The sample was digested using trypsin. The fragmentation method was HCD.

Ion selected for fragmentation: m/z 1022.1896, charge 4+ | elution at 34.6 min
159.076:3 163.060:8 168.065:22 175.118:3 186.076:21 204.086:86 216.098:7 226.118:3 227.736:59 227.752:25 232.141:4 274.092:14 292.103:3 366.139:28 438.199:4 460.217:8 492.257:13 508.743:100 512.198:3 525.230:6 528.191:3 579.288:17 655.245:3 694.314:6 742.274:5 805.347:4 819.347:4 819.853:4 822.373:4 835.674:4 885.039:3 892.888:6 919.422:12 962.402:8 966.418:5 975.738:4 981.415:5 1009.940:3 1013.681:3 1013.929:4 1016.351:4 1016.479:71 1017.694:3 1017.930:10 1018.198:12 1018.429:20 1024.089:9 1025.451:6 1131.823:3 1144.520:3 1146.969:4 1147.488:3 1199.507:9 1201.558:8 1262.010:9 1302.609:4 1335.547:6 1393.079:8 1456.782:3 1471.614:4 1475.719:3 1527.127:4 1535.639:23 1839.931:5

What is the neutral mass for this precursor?
4084.729 Da, obtained as 4 × (m/z − 1.00728).

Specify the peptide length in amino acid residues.
The peptide is 38 residues long.

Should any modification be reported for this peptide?
Yes, it has oxidation on M13 and carbamidomethylation on C21.

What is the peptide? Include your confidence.
- DNSGSHGSPTSGM(ox)LHGVFFSC(cam)NTEFNTGQPPQDSPYGR (confidence 0.98)

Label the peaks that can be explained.
159.076 (int(TG)) | 175.118 (y1) | 216.098 (int(NT)) | 226.118 (int(QP)) | 232.141 (y2) | 438.199 (int(PPQD)) | 460.217 (y8²⁺) | 492.257 (y4) | 508.743 (y9²⁺) | 525.230 (int(PPQDS)) | 579.288 (y5) | 655.245 (b7) | 694.314 (y6) | 742.274 (b8) | 805.347 (y7-NH3) | 819.347 (b17²⁺) | 819.853 (b17²⁺ M+1) | 822.373 (y7) | 892.888 (b18²⁺) | 919.422 (y8) | 962.402 (b27³⁺) | 966.418 (b19²⁺) | 981.415 (b28³⁺) | 1009.940 (b20²⁺) | 1016.479 (y9) | 1017.694 (p-H2O⁴⁺) | 1017.930 (p-NH3⁴⁺) | 1024.089 (b29³⁺) | 1025.451 (y18-H2O²⁺) | 1144.520 (y10) | 1146.969 (b22²⁺) | 1201.558 (y11) | 1262.010 (b24²⁺) | 1302.609 (y12) | 1335.547 (b25²⁺) | 1471.614 (b28²⁺) | 1527.127 (b29-NH3²⁺) | 1535.639 (b29²⁺)

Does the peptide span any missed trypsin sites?
It has none.